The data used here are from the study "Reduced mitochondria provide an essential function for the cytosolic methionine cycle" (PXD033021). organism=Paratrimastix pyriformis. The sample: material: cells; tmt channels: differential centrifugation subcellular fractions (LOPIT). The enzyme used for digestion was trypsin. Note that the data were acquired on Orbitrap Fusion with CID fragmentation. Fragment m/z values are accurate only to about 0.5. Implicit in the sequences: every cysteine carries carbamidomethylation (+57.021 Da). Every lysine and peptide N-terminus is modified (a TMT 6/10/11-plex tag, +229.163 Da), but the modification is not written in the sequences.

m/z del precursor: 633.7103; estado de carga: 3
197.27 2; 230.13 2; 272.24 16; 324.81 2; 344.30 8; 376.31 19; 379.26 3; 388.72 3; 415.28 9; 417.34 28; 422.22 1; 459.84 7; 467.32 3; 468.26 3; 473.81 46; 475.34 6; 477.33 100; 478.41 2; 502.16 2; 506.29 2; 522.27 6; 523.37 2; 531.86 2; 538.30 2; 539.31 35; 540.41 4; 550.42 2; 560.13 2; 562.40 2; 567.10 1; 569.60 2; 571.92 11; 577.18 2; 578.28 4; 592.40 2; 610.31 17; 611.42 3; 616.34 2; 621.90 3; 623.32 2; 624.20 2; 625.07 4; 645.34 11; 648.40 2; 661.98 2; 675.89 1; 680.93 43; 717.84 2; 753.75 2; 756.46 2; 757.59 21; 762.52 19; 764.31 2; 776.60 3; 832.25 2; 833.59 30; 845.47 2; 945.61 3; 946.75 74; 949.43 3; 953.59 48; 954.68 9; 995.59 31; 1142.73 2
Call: YIAAQGIPVFAYK
P(correct): 0.99
Competing matches: none close
Modified residues: only the fixed ones | Chemical formula: C87[13C]8H145N17[15N]2O21 | Calculated mass: 1898.1072 Da | Precursor mass error: +1.0 ppm | Matched intensity: 77% | Taxon: Paratrimastix pyriformis | Order not fixed by the main ion series: Y1-I2, P8-V9
Matched peaks:
y1 376.31
y4(2+) 379.26
b6(2+) 417.34
b7(2+) 473.81
y6(2+) 477.33
b2 506.29
y2 539.31
y2+i 540.41
b9(2+) 571.92
y3 610.31
y3+i 611.42
b10(2+) 645.34
b4 648.40
b11(2+) 680.93
y4 757.59
b12(2+) 762.52
b5 776.60
b6 833.59
b7 946.75
y6 953.59
y6+i 954.68
b9 1142.73